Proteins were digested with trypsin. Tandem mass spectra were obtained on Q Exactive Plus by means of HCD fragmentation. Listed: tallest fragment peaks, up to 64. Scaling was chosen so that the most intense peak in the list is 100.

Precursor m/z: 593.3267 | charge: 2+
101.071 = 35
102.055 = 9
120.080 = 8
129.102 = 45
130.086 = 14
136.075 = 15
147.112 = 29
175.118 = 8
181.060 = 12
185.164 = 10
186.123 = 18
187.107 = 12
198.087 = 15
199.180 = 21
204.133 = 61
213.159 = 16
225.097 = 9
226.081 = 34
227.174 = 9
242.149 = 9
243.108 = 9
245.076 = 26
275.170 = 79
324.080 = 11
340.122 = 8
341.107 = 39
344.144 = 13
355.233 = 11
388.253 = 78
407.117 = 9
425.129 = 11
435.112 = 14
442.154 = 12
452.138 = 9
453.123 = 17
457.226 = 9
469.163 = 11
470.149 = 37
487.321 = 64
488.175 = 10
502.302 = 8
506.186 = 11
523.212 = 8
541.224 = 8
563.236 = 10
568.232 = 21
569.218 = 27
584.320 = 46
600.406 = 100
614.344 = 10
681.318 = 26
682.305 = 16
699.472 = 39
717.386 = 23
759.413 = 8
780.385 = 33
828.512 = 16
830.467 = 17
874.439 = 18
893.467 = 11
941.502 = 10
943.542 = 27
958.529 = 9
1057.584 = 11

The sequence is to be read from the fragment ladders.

Precursor (2+) at m/z 593.3267: neutral mass 1184.639 Da.

The y series goes from the C-terminus, and its starting value is water plus a proton (19.018):
y1 147.112: +128.094 = K
y2 204.133: +57.021 = G
y3 275.170: +71.037 = A
y4 388.253: +113.083 = L/I
y5 487.321: +99.068 = V
y6 600.406: +113.085 = L/I
y7 699.472: +99.066 = V
y8 828.512: +129.040 = E
y9 943.542: +115.030 = D
y10 1057.584: +114.042 = N
Intact peptide (MH+) less the final y ion: 128.06 = Q

The matched peptide reads QNDEVIVLAGK and has a calculated mass of 1184.640 Da. Note that the steps do not separate L from I.

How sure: confident
What each peak is: 101.071 is a1, 102.055 is imm E, 129.102 is y1-H2O, 130.086 is y1-NH3, 147.112 is y1, 185.164 is int VI-CO, 186.123 is y2-H2O, 187.107 is y2-NH3, 204.133 is y2, 213.159 is int VI, 225.097 is b2-H2O, 226.081 is b2-NH3, 242.149 is int LAG, 243.108 is b2, 245.076 is int DE, 275.170 is y3, 340.122 is b3-H2O, 341.107 is b3-NH3, 344.144 is int DEV, 388.253 is y4, 457.226 is int DEVI, 469.163 is b4-H2O, 470.149 is b4-NH3, 487.321 is y5, 568.232 is b5-H2O, 569.218 is b5-NH3, 584.320 is p-H2O++, 600.406 is y6, 681.318 is b6-H2O, 682.305 is b6-NH3, 699.472 is y7, 780.385 is b7-H2O, 828.512 is y8, 893.467 is b8-H2O, 943.542 is y9, 1057.584 is y10